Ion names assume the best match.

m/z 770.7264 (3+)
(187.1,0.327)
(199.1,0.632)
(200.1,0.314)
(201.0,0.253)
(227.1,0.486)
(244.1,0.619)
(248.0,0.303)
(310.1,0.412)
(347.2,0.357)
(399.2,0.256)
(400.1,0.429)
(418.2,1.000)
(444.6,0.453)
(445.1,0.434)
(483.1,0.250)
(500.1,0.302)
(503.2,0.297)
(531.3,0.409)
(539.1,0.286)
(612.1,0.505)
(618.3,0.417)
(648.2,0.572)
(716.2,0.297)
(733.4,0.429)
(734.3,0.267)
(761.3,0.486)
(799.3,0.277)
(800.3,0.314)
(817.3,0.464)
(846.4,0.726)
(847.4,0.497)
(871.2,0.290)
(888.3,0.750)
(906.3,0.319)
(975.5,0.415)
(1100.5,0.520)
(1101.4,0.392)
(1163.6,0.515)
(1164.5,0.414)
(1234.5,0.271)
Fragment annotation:
- 248.0: y2
- 347.2: y3
- 418.2: y4
- 531.3: y5
- 618.3: y6
- 733.4: y7
- 846.4: y8
- 975.5: y9
- 1163.6: y11
- 1234.5: y12
- 399.2: b4
- 500.1: b5
- 906.3: b9
- 503.2: b10(2+)
- 539.1: b11(2+)
- 483.1: b5-NH3
- 716.2: b7-H2O
- 817.3: b8-H2O
- 888.3: b9-H2O
- 847.4: y8 iso1
- 1164.5: y11 iso1
Possible sequences:
  QAAQTFSTAVAAGMELDSIAVTK (very strong, 99%)
Modified residues: none
Chemical formula: C99H164N26O35S
Calculated monoisotopic mass: 2309.1573 Da
Precursor error: +0.0 ppm
Cleavages seen: 14 of 22
Protein match: Peptidase S8 and S53, subtilisin, kexin, sedolisin (Tery_2362, Q112J2)
Location: 590-612

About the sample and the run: The sample was obtained from Trichodesmium erythraeum IMS101. The sample: strain: IMS101. Digestion protease: trypsin. Instrument: Orbitrap Fusion. MS2 resolution: low (0.5 m/z tolerance).